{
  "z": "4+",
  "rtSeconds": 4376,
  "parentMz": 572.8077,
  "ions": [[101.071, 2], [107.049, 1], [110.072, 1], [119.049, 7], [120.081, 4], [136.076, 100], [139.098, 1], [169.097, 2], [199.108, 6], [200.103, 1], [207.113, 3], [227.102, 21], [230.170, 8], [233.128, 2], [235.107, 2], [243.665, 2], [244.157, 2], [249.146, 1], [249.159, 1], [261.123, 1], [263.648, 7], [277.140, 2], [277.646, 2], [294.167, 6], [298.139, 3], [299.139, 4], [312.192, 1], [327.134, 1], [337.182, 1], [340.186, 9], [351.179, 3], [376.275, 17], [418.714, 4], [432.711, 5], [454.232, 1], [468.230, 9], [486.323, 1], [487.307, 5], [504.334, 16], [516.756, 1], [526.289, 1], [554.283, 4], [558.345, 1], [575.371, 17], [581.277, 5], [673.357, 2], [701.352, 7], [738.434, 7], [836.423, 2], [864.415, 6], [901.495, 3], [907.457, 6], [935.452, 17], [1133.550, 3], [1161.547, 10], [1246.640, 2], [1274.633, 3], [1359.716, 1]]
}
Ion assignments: 376.275 [y1 +K[TMT6plex]], 504.334 [y2 +Q], 575.371 [y3 +A], 738.434 [y4 +Y], 901.495 [y5 +Y], 294.167 [b2 +RH], 554.283 [b4 +PY], 277.646 [b4++], 701.352 [b5 +F], 351.179 [b5++], 864.415 [b6 +Y], 432.711 [b6++], 935.452 [b7 +A], 468.230 [b7++], 516.756 [b8++ +P], 1161.547 [b9 +E], 581.277 [b9++], 1274.633 [b10 +L], 486.323 [y2-H2O], 487.307 [y2-NH3], 244.157 [y2-NH3++], 558.345 [y3-NH3], 277.140 [b2-NH3], 526.289 [a4], 673.357 [a5], 836.423 [a6], 907.457 [a7], 1133.550 [a9], 1246.640 [a10], 169.097 [int AP], 199.108 [int PE-CO], 200.103 [int AQ], 207.113 [int YA-CO], 227.102 [int PE], 233.128 [int PY-CO], 235.107 [int YA], 261.123 [int PY], 298.139 [int APE], 299.139 [int YY-CO], 327.134 [int YY], 340.186 [int PEL], 101.071 [Q immonium], 110.072 [H immonium], 120.081 [F immonium], 136.076 [Y immonium], 230.170 [intact tag]
Best match: RHPYFYAPELLYYAQK[TMT6plex]
Reliability: confident, 99%
Calculated monoisotopic mass: 2287.1993 Da | Error: +1.1 ppm | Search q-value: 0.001 | Taxon: Oryctolagus cuniculus | Measured neutral mass: 2287.202 Da

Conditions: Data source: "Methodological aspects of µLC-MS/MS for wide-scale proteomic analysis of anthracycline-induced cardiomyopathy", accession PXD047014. This sample is of Oryctolagus cuniculus origin. Experimental condition: strain: New Zealand White; material: left ventricular myocardium; tmt channels: daunorubicin-treated and saline control, 3 animals each. Proteins were subjected to digestion with trypsin. Spectra were acquired by HCD fragmentation; the instrument was Q Exactive.